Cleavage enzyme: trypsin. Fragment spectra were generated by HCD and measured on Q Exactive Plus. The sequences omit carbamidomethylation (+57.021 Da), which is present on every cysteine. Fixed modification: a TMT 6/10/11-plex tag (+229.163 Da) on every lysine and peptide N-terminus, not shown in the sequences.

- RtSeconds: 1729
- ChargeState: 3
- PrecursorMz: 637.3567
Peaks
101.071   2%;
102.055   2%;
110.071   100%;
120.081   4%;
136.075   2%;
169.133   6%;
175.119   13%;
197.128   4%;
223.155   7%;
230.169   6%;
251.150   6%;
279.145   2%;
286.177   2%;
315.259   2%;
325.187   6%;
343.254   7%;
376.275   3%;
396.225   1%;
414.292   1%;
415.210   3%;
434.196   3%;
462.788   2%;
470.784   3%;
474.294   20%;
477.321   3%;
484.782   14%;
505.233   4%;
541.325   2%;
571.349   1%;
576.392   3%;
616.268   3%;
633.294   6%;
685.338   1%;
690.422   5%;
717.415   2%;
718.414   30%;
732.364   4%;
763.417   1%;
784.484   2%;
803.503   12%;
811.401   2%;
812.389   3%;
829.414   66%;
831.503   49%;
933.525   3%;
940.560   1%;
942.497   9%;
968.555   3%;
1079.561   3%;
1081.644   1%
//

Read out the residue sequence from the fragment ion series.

The precursor at m/z 637.3567, charge 3+, has a neutral mass of 1909.048 Da.

Stepping through the y ions from the C-terminus, beginning from water plus a proton (19.018):
y1 175.119: +156.101 = R
y 434.196: +259.077 = an open gap
y 505.233: +71.037 = A
y 633.294: +128.061 = Q
y 732.364: +99.070 = V
y 829.414: +97.050 = P
y 942.497: +113.083 = L/I
y 1079.561: +137.064 = H
How far from the last y ion to MH+? 830.49 = an open gap

b ions: N-terminus first, starting mass one proton (1.007):
b1 343.254: +342.247 = L/I with the terminal +229.16
b2 474.294: +131.040 = M
b3 571.349: +97.055 = P
b4 718.414: +147.065 = F
b5 831.503: +113.089 = L/I
b6 968.555: +137.052 = H
b7 1081.644: +113.089 = L/I

Putting the steps together: LMPFLHLPVQA[259.077 Da]R. This is not a full sequence. I and L are not distinguished.

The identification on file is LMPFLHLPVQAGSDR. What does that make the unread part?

The gap of 259.077 is GSD, calculated 259.080.
The peptide's calculated mass is 1909.045 Da.

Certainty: 0.99
Fragment ions:
- y1, 175.119
- y4, 434.196
- y5, 505.233
- y6, 633.294
- y7, 732.364
- y8, 829.414
- y8 2+, 415.210
- y9, 942.497
- y10, 1079.561
- b1, 343.254
- b2, 474.294
- b3, 571.349
- b4, 718.414
- b5, 831.503
- b6, 968.555
- b6 2+, 484.782
- b7, 1081.644
- b7 2+, 541.325
- y6-NH3, 616.268
- y8-H2O, 811.401
- y8-NH3, 812.389
- a1, 315.259
- a4, 690.422
- a5, 803.503
- a6, 940.560
- int(PV-CO), 169.133
- int(PV), 197.128
- int(LH-CO), 223.155
- int(LH), 251.150
- int(PVQ), 325.187
- int(PVQA), 396.225
- immonium Q, 101.071
- immonium H, 110.071
- immonium F, 120.081
- intact tag, 230.169